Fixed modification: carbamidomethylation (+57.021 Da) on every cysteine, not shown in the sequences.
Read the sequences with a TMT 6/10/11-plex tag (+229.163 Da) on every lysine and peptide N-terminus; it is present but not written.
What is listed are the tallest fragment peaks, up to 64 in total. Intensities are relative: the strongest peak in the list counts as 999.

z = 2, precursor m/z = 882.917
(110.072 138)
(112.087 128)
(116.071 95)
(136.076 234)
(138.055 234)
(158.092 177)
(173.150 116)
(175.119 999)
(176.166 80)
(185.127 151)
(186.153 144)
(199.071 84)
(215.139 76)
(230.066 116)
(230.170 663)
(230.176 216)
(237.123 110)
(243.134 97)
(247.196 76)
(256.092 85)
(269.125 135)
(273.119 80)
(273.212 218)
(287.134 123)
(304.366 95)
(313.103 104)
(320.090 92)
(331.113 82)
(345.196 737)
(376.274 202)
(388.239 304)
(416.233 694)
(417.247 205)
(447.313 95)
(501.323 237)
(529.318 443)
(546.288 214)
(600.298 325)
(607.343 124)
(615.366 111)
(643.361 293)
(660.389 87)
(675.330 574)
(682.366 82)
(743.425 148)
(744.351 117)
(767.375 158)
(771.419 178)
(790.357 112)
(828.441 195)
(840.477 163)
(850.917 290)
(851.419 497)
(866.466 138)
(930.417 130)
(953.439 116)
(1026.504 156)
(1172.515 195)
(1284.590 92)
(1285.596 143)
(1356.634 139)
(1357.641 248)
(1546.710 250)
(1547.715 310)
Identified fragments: 112.087 [imm(R-NH3)], 158.092 [y1-NH3], 175.119 [y1], 185.127 [int(AI)], 215.139 [int(EL-CO)], 230.170 [tag ion], 243.134 [int(EL)], 287.134 [y2-NH3], 320.090 [int(GM(+15.99)D)], 345.196 [b1], 388.239 [a2], 416.233 [b2], 417.247 [y3], 501.323 [a3], 529.318 [b3], 546.288 [y4], 615.366 [a4], 643.361 [b4], 675.330 [y5], 743.425 [a5], 771.419 [b5], 790.357 [y6], 828.441 [b6], 850.917 [parent-CH4SO²⁺], 851.419 [parent-CH4SO²⁺ M+1], 930.417 [y8-CH4SO], 1026.504 [b8-CH4SO], 1172.515 [y10-CH4SO], 1284.590 [b10-CH4SO], 1285.596 [y11-CH4SO], 1356.634 [y12-CH4SO]
Hits:
1) DAINQGM(+15.99)DEELER, probability 0.99
Modified residues: oxidation on M7
Calculated mass: 1763.8199 Da
Intensity explained: 64%
Backbone bonds with an ion: 11 of 12
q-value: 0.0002
Organism: Homo sapiens
Order taken from the database: L11-E12

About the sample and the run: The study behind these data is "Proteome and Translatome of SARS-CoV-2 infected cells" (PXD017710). Sample from Homo sapiens. Experimental condition: run type: fraction series; material: cells; fraction: 1. Proteins were subjected to digestion with trypsin. How were the spectra acquired? On Q Exactive HF, using HCD.